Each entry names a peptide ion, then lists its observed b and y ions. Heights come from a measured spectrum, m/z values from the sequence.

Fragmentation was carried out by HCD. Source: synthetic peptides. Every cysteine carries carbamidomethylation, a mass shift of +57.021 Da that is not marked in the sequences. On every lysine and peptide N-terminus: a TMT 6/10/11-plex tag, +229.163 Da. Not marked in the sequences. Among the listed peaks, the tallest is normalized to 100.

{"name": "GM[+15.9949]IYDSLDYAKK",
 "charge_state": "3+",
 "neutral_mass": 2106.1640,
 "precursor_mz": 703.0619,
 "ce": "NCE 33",
 "mz": [484.32,641.89,376.28,1140.54,780.94,825.40,541.83,402.79,699.41,837.48,287.19,367.27,434.23,547.31,733.53,866.46,598.38,804.57,1082.66,710.37,967.63,912.43],
 "intensity": [100,45,18,8,7,7,6,5,5,5,4,4,4,4,4,4,3,3,3,2,2,1],
 "ann": ["y(4)^2","y(7)^2","y(1)","b(8)","y(9)^2","b(5)","y(5)^2","y(3)^2","y(8)^2","y(10)^2","b(1)","y(2)^2","b(2)","b(3)","y(2)","b(11)^2","y(6)^2","y(3)","y(5)","b(4)","y(4)","b(6)"]}

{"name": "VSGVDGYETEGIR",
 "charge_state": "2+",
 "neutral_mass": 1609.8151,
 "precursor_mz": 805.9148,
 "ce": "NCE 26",
 "mz": [687.39,924.44,329.24,1282.59,345.22,175.12,575.31,1036.51,1266.61,572.36,416.27,1039.47,1195.56,1436.71,907.47,1323.63,473.29,744.41,1138.54,704.36,1137.56,474.27,867.42,288.20],
 "intensity": [100,94,46,43,38,23,22,22,22,14,12,12,10,10,9,8,5,5,5,4,4,3,2,1],
 "ann": ["b(5)","y(8)","b(1)","y(12)","y(3)","y(1)","y(5)","b(8)","b(10)","b(4)","b(2)","y(9)","y(11)","b(12)","b(7)","b(11)","b(3)","b(6)","y(10)","y(6)","b(9)","y(4)","y(7)","y(2)"]}

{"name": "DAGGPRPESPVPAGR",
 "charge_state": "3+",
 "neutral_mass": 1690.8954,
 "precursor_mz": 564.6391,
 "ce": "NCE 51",
 "mz": [530.28,175.12,400.23,473.26,345.20,505.27,416.23,596.35,683.38,909.48,548.78,392.22,232.14,303.18,812.43,499.30,627.33,440.75,674.36,200.62,455.24,646.84,783.43,1009.53,1096.56],
 "intensity": [100,69,67,65,58,39,34,33,33,33,25,17,13,9,9,8,6,4,4,2,2,2,2,2,1],
 "ann": ["b(4)","y(1)","y(4)","b(3)","b(1)","b(8)^2","b(2)","y(6)","y(7)","y(9)","b(9)^2","b(6)^2","y(2)","y(3)","y(8)","y(5)","b(5)","b(7)^2","y(14)^2","y(4)^2","y(9)^2","b(11)^2","b(6)","b(8)","b(9)"]}

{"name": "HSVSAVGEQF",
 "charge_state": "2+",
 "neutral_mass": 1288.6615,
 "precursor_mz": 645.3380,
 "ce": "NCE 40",
 "mz": [711.40,640.36,454.26,367.23,553.33,810.47,166.09,356.20,867.49,996.53,294.14,405.74,434.25],
 "intensity": [100,72,47,39,37,30,27,26,26,12,9,8,4],
 "ann": ["b(5)","b(4)","b(2)","b(1)","b(3)","b(6)","y(1)","b(5)^2","b(7)","b(8)","y(2)","b(6)^2","b(7)^2"]}

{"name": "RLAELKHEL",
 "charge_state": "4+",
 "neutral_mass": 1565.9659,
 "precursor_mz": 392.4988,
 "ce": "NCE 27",
 "mz": [436.28,390.60,479.30,378.23,585.39,350.22,132.10,398.20,193.64,406.76,499.30,534.82],
 "intensity": [100,49,18,9,8,4,3,2,1,1,1,1],
 "ann": ["b(7)^3","b(6)^3","b(8)^3","y(4)^2","b(6)^2","b(4)^2","y(1)","y(3)","b(1)^2","b(5)^2","y(6)^2","y(7)^2"]}